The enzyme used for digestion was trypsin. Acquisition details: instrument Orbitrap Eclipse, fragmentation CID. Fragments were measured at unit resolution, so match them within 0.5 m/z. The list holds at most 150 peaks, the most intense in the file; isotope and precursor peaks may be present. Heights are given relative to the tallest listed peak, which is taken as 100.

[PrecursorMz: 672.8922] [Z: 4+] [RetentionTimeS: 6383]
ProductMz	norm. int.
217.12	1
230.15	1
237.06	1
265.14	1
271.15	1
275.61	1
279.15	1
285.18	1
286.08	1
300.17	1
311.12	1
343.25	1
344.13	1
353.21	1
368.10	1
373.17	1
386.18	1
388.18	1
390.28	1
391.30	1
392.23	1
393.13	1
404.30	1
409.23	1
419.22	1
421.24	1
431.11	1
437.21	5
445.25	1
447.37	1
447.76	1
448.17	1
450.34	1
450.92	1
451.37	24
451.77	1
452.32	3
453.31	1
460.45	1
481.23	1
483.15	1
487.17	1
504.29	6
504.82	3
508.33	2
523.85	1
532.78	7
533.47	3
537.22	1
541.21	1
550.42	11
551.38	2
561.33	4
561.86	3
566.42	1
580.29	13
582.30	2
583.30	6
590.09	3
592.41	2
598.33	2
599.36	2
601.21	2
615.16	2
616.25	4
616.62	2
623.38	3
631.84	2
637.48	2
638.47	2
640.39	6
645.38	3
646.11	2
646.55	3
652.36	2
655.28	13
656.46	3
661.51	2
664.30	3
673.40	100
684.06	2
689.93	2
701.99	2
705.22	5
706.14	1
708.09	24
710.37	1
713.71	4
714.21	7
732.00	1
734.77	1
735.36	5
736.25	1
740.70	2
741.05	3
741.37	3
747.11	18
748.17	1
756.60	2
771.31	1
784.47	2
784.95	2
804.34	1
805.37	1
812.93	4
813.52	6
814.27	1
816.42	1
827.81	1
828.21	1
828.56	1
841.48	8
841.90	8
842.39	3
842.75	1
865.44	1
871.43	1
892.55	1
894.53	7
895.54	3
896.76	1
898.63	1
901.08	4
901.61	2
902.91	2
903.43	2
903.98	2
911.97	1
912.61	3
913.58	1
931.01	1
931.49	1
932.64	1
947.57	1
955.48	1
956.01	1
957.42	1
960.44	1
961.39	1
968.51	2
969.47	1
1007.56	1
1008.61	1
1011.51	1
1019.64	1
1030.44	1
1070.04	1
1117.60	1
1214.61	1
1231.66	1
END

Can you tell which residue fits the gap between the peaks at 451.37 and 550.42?
Gap 99.05: valine (V), residue mass 99.07.

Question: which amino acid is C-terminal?
Lysine, written K.

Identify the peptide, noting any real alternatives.
[+304.2071]-VLVYDLGGGTFDISVLNAVK[+304.2071] (confidence 99%)

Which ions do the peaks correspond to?
404.30 → b(1)
451.37 → y(1)
532.78 → b(7)^2
550.42 → y(2)
551.38 → y(2) isotope
640.39 → b(10)^2
714.21 → b(11)^2
735.36 → y(4)
736.25 → y(4) isotope
784.47 → y(12)^2
812.93 → y(13)^2
841.48 → y(14)^2
894.53 → b(5)
895.54 → b(5) isotope
947.57 → y(6)
1007.56 → b(6)
1008.61 → b(6) isotope